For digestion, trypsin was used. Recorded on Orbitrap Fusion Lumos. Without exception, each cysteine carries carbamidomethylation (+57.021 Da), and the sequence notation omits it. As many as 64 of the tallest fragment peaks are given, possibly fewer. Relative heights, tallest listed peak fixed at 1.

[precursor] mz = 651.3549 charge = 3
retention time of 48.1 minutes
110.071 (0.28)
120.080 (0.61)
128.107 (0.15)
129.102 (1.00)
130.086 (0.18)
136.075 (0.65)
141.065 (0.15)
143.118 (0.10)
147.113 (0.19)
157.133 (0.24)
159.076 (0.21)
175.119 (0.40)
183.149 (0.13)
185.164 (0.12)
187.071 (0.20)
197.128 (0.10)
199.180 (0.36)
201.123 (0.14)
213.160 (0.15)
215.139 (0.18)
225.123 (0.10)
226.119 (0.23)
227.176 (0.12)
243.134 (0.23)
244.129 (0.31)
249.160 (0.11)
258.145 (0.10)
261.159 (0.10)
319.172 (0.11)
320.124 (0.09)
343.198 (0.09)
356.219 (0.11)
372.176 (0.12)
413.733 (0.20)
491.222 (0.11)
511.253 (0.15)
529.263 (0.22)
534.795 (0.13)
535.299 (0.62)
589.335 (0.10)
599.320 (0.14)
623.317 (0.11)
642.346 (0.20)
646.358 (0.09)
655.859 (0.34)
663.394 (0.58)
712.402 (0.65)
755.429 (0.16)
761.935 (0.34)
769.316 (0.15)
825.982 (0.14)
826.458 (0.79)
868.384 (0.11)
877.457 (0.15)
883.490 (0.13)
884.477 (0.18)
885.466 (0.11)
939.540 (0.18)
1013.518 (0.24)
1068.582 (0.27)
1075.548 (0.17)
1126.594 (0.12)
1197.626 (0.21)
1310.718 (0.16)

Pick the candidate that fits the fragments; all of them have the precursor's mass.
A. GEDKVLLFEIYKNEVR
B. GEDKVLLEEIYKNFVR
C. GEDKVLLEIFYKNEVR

B, GEDKVLLEEIYKNFVR. b and y ion matches: 13 for A, 23 for B and 16 for C.

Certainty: firm, 99%
Peak identities: 175.12 (y1); 535.30 (y4); 663.39 (y5); 826.46 (y6); 413.73 (y6++); 939.54 (y7); 1068.58 (y8); 534.80 (y8++); 1197.63 (y9); 599.32 (y9++); 1310.72 (y10); 655.86 (y10++); 712.40 (y11++); 761.94 (y12++); 825.98 (y13++); 883.49 (y14++); 589.34 (y14+++); 187.07 (b2); 529.26 (b5); 642.35 (b6); 755.43 (b7); 884.48 (b8); 1013.52 (b9); 1126.59 (b10); 511.25 (b5-H2O); 159.08 (a2); 185.16 (int. VL-CO); 199.18 (int. LL-CO); 213.16 (int. VL); 215.14 (int. LE-CO); 225.12 (int. LE-H2O); 227.18 (int. LL); 243.13 (int. LE); 244.13 (int. DK); 343.20 (int. DKV); 356.22 (int. LLE); 372.18 (int. LEE); 120.08 (imm(F)); 136.08 (imm(Y))